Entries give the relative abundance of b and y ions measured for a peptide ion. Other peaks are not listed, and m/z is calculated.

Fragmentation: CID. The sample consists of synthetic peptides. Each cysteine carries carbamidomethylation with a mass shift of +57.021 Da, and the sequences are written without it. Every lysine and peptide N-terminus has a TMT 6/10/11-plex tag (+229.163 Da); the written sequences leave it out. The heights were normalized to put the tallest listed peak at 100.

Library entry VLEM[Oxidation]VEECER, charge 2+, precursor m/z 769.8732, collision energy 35
BEGIN PEAKS
304.16	6 y2
329.24	61 b1
442.32	43 b2
464.19	65 y3
571.37	94 b3
593.23	100 y4
718.40	27 b4
722.28	24 y5
817.47	35 b5
821.35	22 y6
946.51	78 b6
968.38	47 y7
1075.55	59 b7
1097.42	31 y8
1210.51	67 y9
1235.58	10 b8
1364.63	35 b9
END PEAKS

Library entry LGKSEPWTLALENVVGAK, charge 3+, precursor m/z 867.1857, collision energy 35
BEGIN PEAKS
343.25	6 b1
376.28	17 y1
400.28	1 b2
447.31	6 y2
473.28	5 y7 2+
487.31	7 b5 2+
504.33	33 y3
603.40	84 y4
621.88	3 y10 2+
628.87	4 b7 2+
672.41	4 y11 2+
679.40	8 b8 2+
702.47	51 y5
735.94	35 b9 2+
757.53	5 b3
765.45	2 y12 2+
771.46	57 b10 2+
813.97	10 y13 2+
816.51	24 y6
828.00	25 b11 2+
844.57	15 b4
878.50	2 y14 2+
892.52	34 b12 2+
922.01	2 y15 2+
945.56	14 y7
949.54	59 b13 2+
973.61	7 b5
999.08	100 b14 2+
1048.61	45 b15 2+
1058.64	8 y8
1070.66	2 b6
1077.12	15 b16 2+
1112.64	20 b17 2+
1129.15	6 y17 2+
1129.68	8 y9
1242.76	2 y10
1256.74	4 b7
1343.81	1 y11
1357.79	3 b8
1470.87	1 b9
1541.91	2 b10
1626.94	1 y13
1654.99	1 b11
END PEAKS

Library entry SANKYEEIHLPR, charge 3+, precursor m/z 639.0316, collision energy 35
BEGIN PEAKS
272.17	14 y2
318.20	2 y5 2+
385.26	7 y3
388.24	5 b2
430.27	10 b4 2+
502.28	5 b3
511.81	14 b5 2+
522.31	10 y4
576.33	57 b6 2+
635.40	7 y5
640.85	7 b7 2+
697.39	62 b8 2+
707.41	5 y9 2+
764.44	21 y6
765.92	100 b9 2+
799.95	21 y11 2+
822.46	48 b10 2+
870.99	19 b11 2+
893.48	10 y7
1056.55	5 y8
1393.77	2 b8
END PEAKS

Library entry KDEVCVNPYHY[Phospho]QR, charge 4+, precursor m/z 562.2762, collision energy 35
BEGIN PEAKS
175.12	2 y1
303.18	3 y2
342.14	11 y4 2+
351.73	15 b2 2+
353.15	1 y7 3+
416.25	5 b3 2+
423.67	2 y5 2+
439.51	1 y9 3+
465.79	12 b4 2+
472.19	31 y6 2+
515.55	3 y11 3+
529.22	12 y7 2+
545.80	29 b5 2+
546.21	35 y3
553.89	13 y12 3+
595.34	24 b6 2+
648.64	3 b11 3+
652.36	100 b7 2+
658.77	2 y9 2+
683.27	38 y4
691.33	5 b12 3+
700.88	3 b8 2+
702.46	1 b2
708.30	3 y10 2+
772.82	3 y11 2+
782.42	9 b9 2+
846.33	4 y5
930.57	3 b4
943.38	8 y6
END PEAKS

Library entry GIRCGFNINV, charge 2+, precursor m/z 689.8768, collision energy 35
BEGIN PEAKS
232.13	1 y2
287.19	2 b1
400.28	2 b2
460.75	2 b6 2+
517.77	16 b7 2+
556.38	2 b3
574.32	20 b8 2+
631.34	100 b9 2+
920.50	2 b6
979.48	2 y8
1034.54	4 b7
1147.62	5 b8
END PEAKS

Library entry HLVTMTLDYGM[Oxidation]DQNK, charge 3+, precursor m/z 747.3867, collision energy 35
BEGIN PEAKS
340.72	2 b4 2+
367.23	2 b1
376.28	21 y1
406.24	6 b5 2+
440.72	2 y5 2+
456.76	3 b6 2+
469.23	6 y6 2+
480.31	4 b2
490.32	19 y2
513.30	4 b7 2+
550.77	18 y7 2+
570.82	47 b8 2+
579.38	10 b3
608.28	6 y8 2+
618.38	14 y3
652.35	13 b9 2+
664.82	4 y9 2+
680.43	18 b4
715.35	100 y10 2+
733.40	23 y4
754.38	6 b11 2+
780.87	2 y11 2+
811.47	15 b5
831.39	4 y12 2+
875.92	22 b13 2+
880.44	5 y5
912.52	6 b6
932.94	11 b14 2+
937.46	20 y6
1025.60	6 b7
1100.52	6 y7
1140.63	13 b8
1215.55	6 y8
1303.69	5 b9
1360.71	1 b10
END PEAKS

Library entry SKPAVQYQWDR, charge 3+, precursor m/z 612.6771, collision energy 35
BEGIN PEAKS
175.12	5 y1
290.15	1 y2
317.20	4 b1
337.73	14 b2 2+
386.26	2 b3 2+
421.78	18 b4 2+
471.31	23 b5 2+
476.23	3 y3
535.34	34 b6 2+
581.79	2 y9 2+
604.28	4 y4
616.87	9 b7 2+
674.46	6 b2
680.90	40 b8 2+
760.41	10 y10 2+
767.35	12 y5
773.94	7 b9 2+
831.46	100 b10 2+
842.55	9 b4
895.41	9 y6
941.62	4 b5
994.47	5 y7
1065.51	1 y8
1069.68	4 b6
1162.56	13 y9
1232.74	1 b7
END PEAKS

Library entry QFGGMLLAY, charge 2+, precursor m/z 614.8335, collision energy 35
BEGIN PEAKS
253.12	45 y2
366.20	9 y3
479.29	18 y4
750.38	27 b5
863.46	73 b6
976.55	100 b7
1047.59	27 b8
END PEAKS

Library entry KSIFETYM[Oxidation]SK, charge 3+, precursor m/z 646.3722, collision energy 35
BEGIN PEAKS
294.22	8 b1 2+
305.68	4 y3 2+
337.73	20 b2 2+
376.28	30 y1
387.21	4 y4 2+
394.28	56 b3 2+
437.73	3 y5 2+
463.31	69 y2
467.81	21 b4 2+
502.25	1 y6 2+
532.33	75 b5 2+
575.79	4 y7 2+
582.86	75 b6 2+
587.43	7 b1
610.34	40 y3
632.33	6 y8 2+
664.39	100 b7 2+
674.46	5 b2
675.84	2 y9 2+
737.90	49 b8 2+
773.41	26 y4
781.42	18 b9 2+
787.54	10 b3
874.45	26 y5
934.61	9 b4
1003.50	7 y6
1063.66	15 b5
1150.57	9 y7
1164.70	8 b6
1327.77	3 b7
END PEAKS

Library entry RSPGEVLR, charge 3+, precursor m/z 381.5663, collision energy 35
BEGIN PEAKS
175.12	63 y1
194.14	34 y3 2+
237.16	37 b2 2+
258.66	3 y4 2+
285.68	7 b3 2+
287.17	7 y5 2+
288.20	36 y2
314.19	17 b4 2+
335.70	29 y6 2+
387.27	42 y3
428.25	58 b6 2+
473.30	8 b2
484.79	100 b7 2+
516.31	36 y4
573.34	22 y5
670.39	31 y6
756.42	3 b5
757.42	3 y7
855.49	5 b6
END PEAKS

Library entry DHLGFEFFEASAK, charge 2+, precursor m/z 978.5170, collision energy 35
BEGIN PEAKS
345.20	46 b1
376.28	40 y1
447.31	17 y2
464.74	1 b6 2+
482.26	37 b2
514.78	1 y7 2+
534.34	25 y3
538.27	2 b7 2+
595.34	33 b3
605.38	49 y4
611.81	2 b8 2+
652.36	19 b4
652.84	4 y9 2+
676.33	9 b9 2+
711.85	3 b10 2+
734.42	30 y5
737.89	9 y11 2+
755.36	2 b11 2+
790.88	3 b12 2+
799.43	28 b5
806.42	32 y12 2+
881.49	39 y6
928.47	52 b6
1028.56	56 y7
1075.54	28 b7
1157.60	37 y8
1222.61	23 b8
1304.67	24 y9
1351.65	41 b9
1361.69	100 y10
1422.69	17 b10
1474.78	34 y11
1509.72	6 b11
1580.76	13 b12
1611.84	46 y12
END PEAKS

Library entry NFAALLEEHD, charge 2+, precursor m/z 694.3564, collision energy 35
BEGIN PEAKS
271.10	36 y2
344.21	7 b1
378.18	7 y6 2+
400.15	13 y3
491.28	8 b2
529.19	13 y4
562.32	16 b3
627.84	100 b9 2+
633.36	33 b4
642.27	18 y5
746.44	54 b5
755.36	8 y6
826.39	5 y7
859.52	44 b6
897.43	3 y8
988.57	54 b7
1044.50	3 y9
1117.61	90 b8
END PEAKS